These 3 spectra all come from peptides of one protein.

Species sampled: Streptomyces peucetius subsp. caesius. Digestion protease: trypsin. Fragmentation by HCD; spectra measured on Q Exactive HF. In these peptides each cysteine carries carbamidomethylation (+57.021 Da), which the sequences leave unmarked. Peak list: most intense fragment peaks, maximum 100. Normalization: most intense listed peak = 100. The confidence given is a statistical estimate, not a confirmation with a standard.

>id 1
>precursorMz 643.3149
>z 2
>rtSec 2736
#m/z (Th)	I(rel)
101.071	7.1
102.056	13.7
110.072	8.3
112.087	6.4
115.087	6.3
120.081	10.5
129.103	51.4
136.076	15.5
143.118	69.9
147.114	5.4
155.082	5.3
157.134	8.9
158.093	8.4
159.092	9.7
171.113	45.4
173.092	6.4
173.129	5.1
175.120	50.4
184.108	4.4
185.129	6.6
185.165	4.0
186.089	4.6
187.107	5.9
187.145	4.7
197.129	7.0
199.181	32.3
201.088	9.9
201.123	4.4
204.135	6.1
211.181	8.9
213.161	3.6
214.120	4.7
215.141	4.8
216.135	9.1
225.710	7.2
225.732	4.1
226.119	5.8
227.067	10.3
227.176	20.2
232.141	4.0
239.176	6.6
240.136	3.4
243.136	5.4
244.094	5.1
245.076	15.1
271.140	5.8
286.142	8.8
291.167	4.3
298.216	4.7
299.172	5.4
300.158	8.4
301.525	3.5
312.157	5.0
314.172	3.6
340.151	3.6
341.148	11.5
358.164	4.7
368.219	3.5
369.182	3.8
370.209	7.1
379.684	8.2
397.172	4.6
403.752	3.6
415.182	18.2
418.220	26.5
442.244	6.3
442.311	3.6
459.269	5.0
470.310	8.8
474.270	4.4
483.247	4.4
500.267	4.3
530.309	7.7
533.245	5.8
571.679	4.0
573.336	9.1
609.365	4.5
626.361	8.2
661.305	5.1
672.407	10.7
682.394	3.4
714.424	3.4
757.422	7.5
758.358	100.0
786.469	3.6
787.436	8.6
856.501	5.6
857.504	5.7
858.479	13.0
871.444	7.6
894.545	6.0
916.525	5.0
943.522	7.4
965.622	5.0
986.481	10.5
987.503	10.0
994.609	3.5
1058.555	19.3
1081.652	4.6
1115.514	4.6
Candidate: GLEDIPQDWGR
Certainty: very high, 99%
Runners-up: nothing close
Assignments:
101.071,immonium Q
102.056,immonium E
112.087,immonium R-NH3
143.118,a2
158.093,y1-NH3
159.092,immonium W
171.113,b2
175.120,y1
232.141,y2
300.158,b3
340.151,int(LED-H2O)
341.148,int(PQD)
358.164,int(LED)
379.684,y6++
397.172,b4-H2O
415.182,b4
418.220,y3
533.245,y4
661.305,y5
758.358,y6
871.444,y7
986.481,y8
1115.514,y9
Probable second peptide in the scan: RLTVPDEEQAAALAVAGGR/3 at m/z 642.02, with y5 459.269, b4 470.310, y6 530.309, b6 682.394, y8 714.424, y10 856.501

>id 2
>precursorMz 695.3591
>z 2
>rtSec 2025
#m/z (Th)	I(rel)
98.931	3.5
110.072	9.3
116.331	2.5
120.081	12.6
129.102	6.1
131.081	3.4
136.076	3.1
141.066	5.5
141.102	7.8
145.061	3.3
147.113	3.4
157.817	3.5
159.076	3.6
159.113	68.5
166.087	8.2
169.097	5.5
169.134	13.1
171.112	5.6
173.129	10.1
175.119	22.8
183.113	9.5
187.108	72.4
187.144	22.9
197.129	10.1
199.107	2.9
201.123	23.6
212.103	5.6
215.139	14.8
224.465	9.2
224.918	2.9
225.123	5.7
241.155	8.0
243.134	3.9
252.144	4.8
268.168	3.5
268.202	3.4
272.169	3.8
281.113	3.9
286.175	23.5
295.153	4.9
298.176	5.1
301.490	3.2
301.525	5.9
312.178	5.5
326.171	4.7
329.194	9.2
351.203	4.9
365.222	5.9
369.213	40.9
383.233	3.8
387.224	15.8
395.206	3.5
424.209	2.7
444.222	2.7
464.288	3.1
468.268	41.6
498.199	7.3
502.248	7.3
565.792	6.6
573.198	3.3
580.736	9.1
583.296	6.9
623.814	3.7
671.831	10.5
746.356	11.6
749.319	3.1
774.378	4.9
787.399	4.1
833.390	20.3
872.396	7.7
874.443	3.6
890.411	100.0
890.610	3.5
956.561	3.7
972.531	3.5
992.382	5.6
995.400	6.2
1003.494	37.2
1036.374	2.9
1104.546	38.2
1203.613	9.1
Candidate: SVVTIGSYDGVHR
Certainty: very high, 99%
Runners-up: nothing close
Assignments:
110.072,immonium H
136.076,immonium Y
145.061,int(GS)
159.113,a2
169.097,b2-H2O
171.112,int(IG)
173.129,int(VT-CO)
175.119,y1
183.113,int(VT-H2O)
187.108,b2
187.144,int(TI-CO)
197.129,int(TI-H2O)
201.123,int(VT)
215.139,int(TI)
268.168,b3-H2O
286.175,b3
295.153,y2-NH3
312.178,y2
369.213,b4-H2O
387.224,b4
468.268,y4
502.248,y9++
583.296,y5
746.356,y6
833.390,y7
872.396,y8-H2O
890.411,y8
1003.494,y9
1104.546,y10
1203.613,y11

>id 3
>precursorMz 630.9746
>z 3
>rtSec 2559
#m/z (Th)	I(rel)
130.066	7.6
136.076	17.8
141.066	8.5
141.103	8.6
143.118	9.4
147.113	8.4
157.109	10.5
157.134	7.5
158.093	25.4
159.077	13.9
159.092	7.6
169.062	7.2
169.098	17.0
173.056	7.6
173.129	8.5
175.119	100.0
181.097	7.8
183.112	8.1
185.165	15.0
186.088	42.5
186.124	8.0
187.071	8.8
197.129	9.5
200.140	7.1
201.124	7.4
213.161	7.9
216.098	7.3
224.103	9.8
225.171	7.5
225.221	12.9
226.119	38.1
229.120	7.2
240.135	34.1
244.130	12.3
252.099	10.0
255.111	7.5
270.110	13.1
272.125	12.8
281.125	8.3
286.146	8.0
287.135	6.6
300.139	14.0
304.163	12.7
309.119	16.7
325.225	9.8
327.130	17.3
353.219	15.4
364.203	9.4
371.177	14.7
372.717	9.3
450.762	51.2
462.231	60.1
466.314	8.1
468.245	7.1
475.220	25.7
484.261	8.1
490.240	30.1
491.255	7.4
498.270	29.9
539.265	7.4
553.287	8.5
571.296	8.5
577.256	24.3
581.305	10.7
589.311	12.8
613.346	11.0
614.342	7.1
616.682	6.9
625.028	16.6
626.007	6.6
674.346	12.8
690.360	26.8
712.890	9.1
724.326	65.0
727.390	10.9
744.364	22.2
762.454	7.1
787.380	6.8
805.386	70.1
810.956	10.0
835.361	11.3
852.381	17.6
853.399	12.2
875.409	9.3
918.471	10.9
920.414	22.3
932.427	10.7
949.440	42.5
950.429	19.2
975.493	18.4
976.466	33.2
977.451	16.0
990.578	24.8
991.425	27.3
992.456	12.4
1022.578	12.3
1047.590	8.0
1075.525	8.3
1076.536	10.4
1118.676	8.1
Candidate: MPAAISVGTNPQFDGTER
Certainty: very high, 99%
Runners-up: nothing close
Assignments:
157.109,y1-H2O
158.093,y1-NH3
175.119,y1
226.119,int(SVG-H2O)
240.135,int(PAA)
244.130,int(SVG)
286.146,y2-H2O
287.135,y2-NH3
300.139,b3
304.163,y2
353.219,int(PAAI)
371.177,b4
462.231,y4
475.220,y8++
484.261,b5
553.287,b6-H2O
571.296,b6
577.256,y5
724.326,y6
727.390,b8
787.380,y15-H2O++
835.361,y7-NH3
852.381,y7
932.427,y8-NH3
949.440,y8

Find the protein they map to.
Riboflavin biosynthesis protein (OGH68_26995, A0ABY6ICL0).

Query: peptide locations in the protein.
GLEDIPQDWGR (6-16), SVVTIGSYDGVHR (17-29), MPAAISVGTNPQFDGTER (240-257).

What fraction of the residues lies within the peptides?
Residue count: 42 covered of 318 total (13%).